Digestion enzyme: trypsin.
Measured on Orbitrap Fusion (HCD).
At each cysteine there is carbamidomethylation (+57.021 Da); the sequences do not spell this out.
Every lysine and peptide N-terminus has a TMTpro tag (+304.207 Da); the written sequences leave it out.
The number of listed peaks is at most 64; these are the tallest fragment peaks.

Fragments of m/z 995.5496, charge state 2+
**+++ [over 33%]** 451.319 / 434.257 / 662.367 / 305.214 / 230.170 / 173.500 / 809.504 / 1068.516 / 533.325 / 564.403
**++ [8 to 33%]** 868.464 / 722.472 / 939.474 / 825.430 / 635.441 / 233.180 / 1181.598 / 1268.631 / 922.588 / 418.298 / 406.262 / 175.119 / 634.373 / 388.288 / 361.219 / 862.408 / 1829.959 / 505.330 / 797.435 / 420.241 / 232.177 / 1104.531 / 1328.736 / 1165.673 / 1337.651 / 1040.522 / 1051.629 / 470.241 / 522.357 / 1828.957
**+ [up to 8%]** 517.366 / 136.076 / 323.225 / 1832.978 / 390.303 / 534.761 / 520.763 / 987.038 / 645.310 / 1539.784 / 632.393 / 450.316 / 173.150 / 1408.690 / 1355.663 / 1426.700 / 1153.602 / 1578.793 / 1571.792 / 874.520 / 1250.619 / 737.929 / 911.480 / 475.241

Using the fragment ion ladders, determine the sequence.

Precursor: m/z 995.5496; charge: 2+; neutral mass: 1989.085 Da.

Reading from the C-terminal end, the y series starts at water plus a proton (19.018):
y1 451.319: +432.301 = K(+304.21)
y2 564.403: +113.084 = L/I
y3 635.441: +71.038 = A
y4 722.472: +87.031 = S
y5 809.504: +87.032 = S
y6 922.588: +113.084 = L/I
y7 1051.629: +129.041 = E
y8 1165.673: +114.044 = N
y9 1328.736: +163.063 = Y
Step from the last y ion to MH+: 661.36 = a gap, left open

b series, N-terminal end first, starting from the mass of a proton (1.007):
b1 434.257: +433.250 = E with the terminal +304.21
b2 533.325: +99.068 = V
b3 662.367: +129.042 = E
b4 825.430: +163.063 = Y
b5 939.474: +114.044 = N
b6 1068.516: +129.042 = E
b7 1181.598: +113.082 = L/I
b8 1268.631: +87.033 = S
b9 1355.663: +87.032 = S
b10 1426.700: +71.037 = A
b11 1539.784: +113.084 = L/I
MH+ - H2O - last b ion: 432.30 = K(+304.21)

EVEYNELSSALK matches; calculated mass 1989.092 Da. Note that the steps do not separate L from I.

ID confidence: 99%
Assigned peaks: {"imm(Y)": 136.076, "whole tag": 305.214, "a1": 406.262, "b1": 434.257, "y1": 451.319, "a2": 505.330, "b2": 533.325, "y2": 564.403, "a3": 634.373, "y3": 635.441, "b3": 662.367, "y4": 722.472, "a4": 797.435, "y5": 809.504, "b4": 825.430, "a5": 911.480, "y6": 922.588, "b5": 939.474, "precursor-NH3(2+)": 987.038, "a6": 1040.522, "y7": 1051.629, "b6": 1068.516, "a7": 1153.602, "y8": 1165.673, "b7": 1181.598, "b8-H2O": 1250.619, "b8": 1268.631, "y9": 1328.736, "b9-H2O": 1337.651, "b9": 1355.663, "b10-H2O": 1408.690, "b10": 1426.700, "b11": 1539.784}